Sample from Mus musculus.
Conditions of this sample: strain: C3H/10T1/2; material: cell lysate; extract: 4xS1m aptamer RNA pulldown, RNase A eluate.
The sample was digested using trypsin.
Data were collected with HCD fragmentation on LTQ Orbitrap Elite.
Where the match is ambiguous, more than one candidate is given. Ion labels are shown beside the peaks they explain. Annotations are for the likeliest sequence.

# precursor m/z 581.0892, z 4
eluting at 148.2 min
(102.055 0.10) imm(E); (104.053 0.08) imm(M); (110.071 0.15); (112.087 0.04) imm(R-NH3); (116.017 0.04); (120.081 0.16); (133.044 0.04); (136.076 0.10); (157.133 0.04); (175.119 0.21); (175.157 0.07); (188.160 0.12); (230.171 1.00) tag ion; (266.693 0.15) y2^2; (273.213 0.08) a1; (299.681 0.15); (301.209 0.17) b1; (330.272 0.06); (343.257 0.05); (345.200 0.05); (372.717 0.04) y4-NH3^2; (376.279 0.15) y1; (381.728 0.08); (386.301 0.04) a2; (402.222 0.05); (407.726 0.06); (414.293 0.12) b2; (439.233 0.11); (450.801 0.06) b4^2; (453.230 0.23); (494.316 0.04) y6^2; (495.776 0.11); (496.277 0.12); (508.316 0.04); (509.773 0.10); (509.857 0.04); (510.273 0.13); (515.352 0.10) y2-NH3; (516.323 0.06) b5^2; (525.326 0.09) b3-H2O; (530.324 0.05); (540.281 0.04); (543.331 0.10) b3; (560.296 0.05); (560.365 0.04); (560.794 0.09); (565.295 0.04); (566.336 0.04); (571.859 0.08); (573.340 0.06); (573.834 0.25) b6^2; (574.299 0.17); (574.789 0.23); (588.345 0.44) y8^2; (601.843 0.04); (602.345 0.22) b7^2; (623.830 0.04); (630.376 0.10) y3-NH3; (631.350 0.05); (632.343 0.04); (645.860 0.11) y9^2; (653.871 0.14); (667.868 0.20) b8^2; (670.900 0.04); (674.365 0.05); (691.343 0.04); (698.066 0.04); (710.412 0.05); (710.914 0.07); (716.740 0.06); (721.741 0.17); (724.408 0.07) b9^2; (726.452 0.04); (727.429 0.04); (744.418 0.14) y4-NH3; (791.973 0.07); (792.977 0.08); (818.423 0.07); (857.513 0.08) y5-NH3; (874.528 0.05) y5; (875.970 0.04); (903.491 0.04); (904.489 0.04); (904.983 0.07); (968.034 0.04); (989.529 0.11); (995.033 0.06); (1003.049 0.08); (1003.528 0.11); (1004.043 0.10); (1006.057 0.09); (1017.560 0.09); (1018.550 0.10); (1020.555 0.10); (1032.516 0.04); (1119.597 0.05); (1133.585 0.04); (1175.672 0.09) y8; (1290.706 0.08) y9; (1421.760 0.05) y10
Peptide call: (tmt)-AIEK(tmt)MN(deam)GMLLNDRK(tmt) - 99%
Monoisotopic mass: 2320.3215 Da
Bond coverage: 11 of 13
Neutral mass: 2320.328 Da
Order not fixed by the main ion series: L10-D12